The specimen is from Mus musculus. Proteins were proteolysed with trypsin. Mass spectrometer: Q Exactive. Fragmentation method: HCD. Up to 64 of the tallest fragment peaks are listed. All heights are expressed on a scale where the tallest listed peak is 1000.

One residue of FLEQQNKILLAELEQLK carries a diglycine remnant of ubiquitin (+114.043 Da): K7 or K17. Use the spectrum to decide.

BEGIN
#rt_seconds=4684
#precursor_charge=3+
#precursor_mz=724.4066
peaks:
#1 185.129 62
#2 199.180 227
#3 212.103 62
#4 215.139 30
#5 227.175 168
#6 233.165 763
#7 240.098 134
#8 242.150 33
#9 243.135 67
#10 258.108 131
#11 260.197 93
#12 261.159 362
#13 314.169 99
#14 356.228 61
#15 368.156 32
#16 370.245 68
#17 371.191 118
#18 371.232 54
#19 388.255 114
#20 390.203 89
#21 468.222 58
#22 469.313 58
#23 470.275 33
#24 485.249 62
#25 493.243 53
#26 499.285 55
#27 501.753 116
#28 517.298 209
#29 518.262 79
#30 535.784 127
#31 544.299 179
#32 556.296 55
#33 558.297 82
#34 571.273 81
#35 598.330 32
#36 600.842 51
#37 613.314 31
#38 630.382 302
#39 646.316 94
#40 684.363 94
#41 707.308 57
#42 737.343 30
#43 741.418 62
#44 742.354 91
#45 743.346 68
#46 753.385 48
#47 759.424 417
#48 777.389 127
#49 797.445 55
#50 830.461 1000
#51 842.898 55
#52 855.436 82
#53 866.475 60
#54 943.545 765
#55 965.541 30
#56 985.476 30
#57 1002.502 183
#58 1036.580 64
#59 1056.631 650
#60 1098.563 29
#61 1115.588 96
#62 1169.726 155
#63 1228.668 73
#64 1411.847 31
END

The location is K7: FLEQQNK(gg)ILLAELEQLK. Agreement with y7 at 830.461, y8 at 943.545 and y9 at 1056.631 is found for K7 but not for K17.

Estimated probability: 99%
Interpreted peaks: int(LA) = 185.129, int(IL-CO) = 199.180, int(LE-CO) = 215.139, int(IL) = 227.175, a2 = 233.165, int(EQ-H2O) = 240.098, int(QL) = 242.150, int(LE) = 243.135, int(EQ) = 258.108, y2 = 260.197, b2 = 261.159, int(LAE) = 314.169, int(K(gg)I) = 356.228, y3-H2O = 370.245, int(LEQ) = 371.191, y3-NH3 = 371.232, y3 = 388.255, b3 = 390.203, int(K(gg)IL) = 469.313, int(NK(gg)I) = 470.275, int(QNK(gg)) = 485.249, b7-NH3²⁺ = 493.243, y4-H2O = 499.285, b7²⁺ = 501.753, y4 = 517.298, b4 = 518.262, b8²⁺ = 558.297, int(QNK(gg)I) = 598.330, y5 = 630.382, b5 = 646.316, y6-H2O = 741.418, b6-H2O = 742.354, y6 = 759.424, y7 = 830.461, y8 = 943.545, b7-NH3 = 985.476, b7 = 1002.502, y9 = 1056.631, b8-NH3 = 1098.563, b8 = 1115.588, y10 = 1169.726, b9 = 1228.668, y11 = 1411.847